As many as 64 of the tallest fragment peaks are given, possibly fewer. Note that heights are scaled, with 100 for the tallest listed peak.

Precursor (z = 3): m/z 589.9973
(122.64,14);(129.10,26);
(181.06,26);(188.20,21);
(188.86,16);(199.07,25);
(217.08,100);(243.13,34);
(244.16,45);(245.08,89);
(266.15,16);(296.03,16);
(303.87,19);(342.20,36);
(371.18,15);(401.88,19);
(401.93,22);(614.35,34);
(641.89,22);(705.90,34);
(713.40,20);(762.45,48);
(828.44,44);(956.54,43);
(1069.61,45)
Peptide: DELEVILKDVLQEPK
ID confidence: confident, 99%
Chemical formula: C79H134N18O27
Error: +2.0 ppm
Share of listed intensity explained: 70%
Annotated peaks:
(122.64,14) [?];(129.10,26) [y1-H2O];
(181.06,26) [?];(188.20,21) [?];
(188.86,16) [?];(199.07,25) [?];
(217.08,100) [a2];(243.13,34) [int(EL)];
(244.16,45) [y2];(245.08,89) [b2];
(266.15,16) [?];(296.03,16) [?];
(303.87,19) [?];(342.20,36) [int(LEV)];
(371.18,15) [?];(401.88,19) [?];
(401.93,22) [?];(614.35,34) [y5];
(641.89,22) [?];(705.90,34) [y12²⁺];
(713.40,20) [?];(762.45,48) [y13²⁺];
(828.44,44) [y7];(956.54,43) [y8];
(1069.61,45) [y9]

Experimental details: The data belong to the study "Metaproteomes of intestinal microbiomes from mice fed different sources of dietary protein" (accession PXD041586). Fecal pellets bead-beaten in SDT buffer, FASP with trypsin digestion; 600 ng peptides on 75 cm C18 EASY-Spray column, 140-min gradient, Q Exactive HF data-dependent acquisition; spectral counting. Experimental condition: strain: C57BL/6J; material: feces; treatment: 20% casein protein diet. Proteins were cut into peptides with trypsin. Acquisition: HCD on Q Exactive HF.